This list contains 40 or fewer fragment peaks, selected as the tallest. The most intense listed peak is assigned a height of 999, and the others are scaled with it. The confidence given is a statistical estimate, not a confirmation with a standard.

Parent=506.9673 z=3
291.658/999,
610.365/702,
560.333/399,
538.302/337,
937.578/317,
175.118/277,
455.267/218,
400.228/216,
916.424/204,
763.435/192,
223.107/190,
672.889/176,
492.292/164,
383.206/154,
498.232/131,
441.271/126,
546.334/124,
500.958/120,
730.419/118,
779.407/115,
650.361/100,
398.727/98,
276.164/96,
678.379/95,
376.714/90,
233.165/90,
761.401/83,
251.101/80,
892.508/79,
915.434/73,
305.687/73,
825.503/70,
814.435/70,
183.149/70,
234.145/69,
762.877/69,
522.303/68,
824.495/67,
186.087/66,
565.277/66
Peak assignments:
* 175.118 = y(1)
* 234.145 = b(3)(2+)
* 291.658 = b(4)(2+)
* 305.687 = y(5)(2+)
* 383.206 = y(3)-17
* 398.727 = b(6)(2+)
* 400.228 = y(3)
* 455.267 = b(7)(2+)
* 500.958 = parent-18(3+)
* 560.333 = b(9)(2+)
* 565.277 = b(4)-17
* 610.365 = y(5)
* 672.889 = b(11)(2+)
* 779.407 = b(6)-17
* 824.495 = y(7)
* 825.503 = y(7)+i
* 937.578 = y(8)
ID: (+57.02)-RRPDLTLPLPQR
How sure: favoured
Observed mass: 1517.880 Da

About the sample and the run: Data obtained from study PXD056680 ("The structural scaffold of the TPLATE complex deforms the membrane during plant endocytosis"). The sample was prepared from Arabidopsis thaliana. Purified TPLATE complex crosslinked with DSSO in solution, reduced, alkylated, Trypsin/LysC digested; nanoLC on 50 cm μPAC C18 column, Orbitrap Fusion Lumos data-dependent acquisition with stepped HCD. The protein sample was treated with trypsin for digestion.